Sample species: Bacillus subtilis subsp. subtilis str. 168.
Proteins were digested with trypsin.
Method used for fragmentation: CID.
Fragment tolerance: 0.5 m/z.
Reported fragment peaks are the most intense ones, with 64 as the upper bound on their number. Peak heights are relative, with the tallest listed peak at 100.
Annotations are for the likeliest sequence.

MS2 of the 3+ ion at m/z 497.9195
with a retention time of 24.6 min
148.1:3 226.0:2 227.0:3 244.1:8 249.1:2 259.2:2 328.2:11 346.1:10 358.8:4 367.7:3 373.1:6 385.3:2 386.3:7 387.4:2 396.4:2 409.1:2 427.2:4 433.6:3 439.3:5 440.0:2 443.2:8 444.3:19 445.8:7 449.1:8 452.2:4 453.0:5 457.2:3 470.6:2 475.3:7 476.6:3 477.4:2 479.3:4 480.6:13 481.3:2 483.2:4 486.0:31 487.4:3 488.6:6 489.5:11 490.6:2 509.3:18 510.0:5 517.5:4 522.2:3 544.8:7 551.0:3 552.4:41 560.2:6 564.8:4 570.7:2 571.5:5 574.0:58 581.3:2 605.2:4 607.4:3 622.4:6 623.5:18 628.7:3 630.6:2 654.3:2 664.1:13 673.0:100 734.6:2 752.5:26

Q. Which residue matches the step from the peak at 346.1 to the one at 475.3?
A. The gap amounts to 129.2; the matching residue is glutamate (E) at residue mass 129.0.

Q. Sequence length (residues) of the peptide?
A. Residue count: 13.

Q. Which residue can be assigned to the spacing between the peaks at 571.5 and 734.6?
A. Observed 163.1, residue mass 163.1, matched to tyrosine (Y).

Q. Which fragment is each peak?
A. 148.1 y1 +E, 346.1 y3 +PT, 475.3 y4 +E, 386.3 b3 +RND, 443.2 b4 +G, 571.5 b5 +K, 734.6 b6 +Y, 509.3 b9^2 +GLI, 574.0 b10^2 +E, 673.0 b12^2 +PT, 449.1 b12^3, 328.2 y3-H2O, 664.1 b12-H2O^2, 387.4 b3 isotope

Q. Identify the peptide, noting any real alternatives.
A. RNDGKYGLIEPTE - 0.99

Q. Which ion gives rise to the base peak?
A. At m/z 673.0 the ion is b12^2, which denotes the first 12 residues (RNDGKYGLIEPT), charge 2+.

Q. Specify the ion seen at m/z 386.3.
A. m/z 386.3 represents b3, namely the first 3 residues (RND), charge 1+.

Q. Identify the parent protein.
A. Ribosome hibernation promotion factor (yvyD, P28368), residues 177 to 189.

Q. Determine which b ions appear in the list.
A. b3, b4, b5, b6, b9, b10 and b12.